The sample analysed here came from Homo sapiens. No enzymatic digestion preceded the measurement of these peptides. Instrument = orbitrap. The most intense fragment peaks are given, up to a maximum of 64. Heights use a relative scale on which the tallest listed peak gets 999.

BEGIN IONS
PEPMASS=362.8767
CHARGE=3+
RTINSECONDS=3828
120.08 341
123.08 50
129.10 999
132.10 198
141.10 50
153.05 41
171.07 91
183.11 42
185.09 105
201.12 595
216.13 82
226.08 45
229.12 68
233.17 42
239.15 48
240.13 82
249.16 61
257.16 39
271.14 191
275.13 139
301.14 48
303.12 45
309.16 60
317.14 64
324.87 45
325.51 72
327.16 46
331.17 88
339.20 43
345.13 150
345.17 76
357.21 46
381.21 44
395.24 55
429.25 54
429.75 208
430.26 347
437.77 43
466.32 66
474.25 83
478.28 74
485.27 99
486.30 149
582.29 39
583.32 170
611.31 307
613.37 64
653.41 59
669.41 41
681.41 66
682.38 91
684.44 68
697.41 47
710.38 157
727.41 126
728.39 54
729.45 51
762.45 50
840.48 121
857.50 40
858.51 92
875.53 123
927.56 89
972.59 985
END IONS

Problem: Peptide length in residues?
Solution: Residue count: 9.

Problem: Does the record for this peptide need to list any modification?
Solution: No modifications to list.

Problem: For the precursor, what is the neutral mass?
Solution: The neutral mass is 1085.608 Da, from (m/z − 1.00728) × 3.

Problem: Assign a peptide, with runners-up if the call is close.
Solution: DLKQKVENL - 0.99

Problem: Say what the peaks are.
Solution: 132.10 (y1); 201.12 (a2); 229.12 (b2); 339.20 (b3-H2O); 357.21 (b3); 429.75 (y7(2+)); 485.27 (b4); 486.30 (y8(2+)); 613.37 (b5); 858.51 (y7)

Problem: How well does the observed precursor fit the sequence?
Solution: Theory gives m/z 362.8766; the error is then +0.2 ppm.

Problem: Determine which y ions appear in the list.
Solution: y1, y7 and y8.

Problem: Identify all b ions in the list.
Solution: b2, b3, b4 and b5.

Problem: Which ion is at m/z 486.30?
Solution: m/z 486.30 represents y8(2+), namely the last 8 residues (LKQKVENL), charge 2+.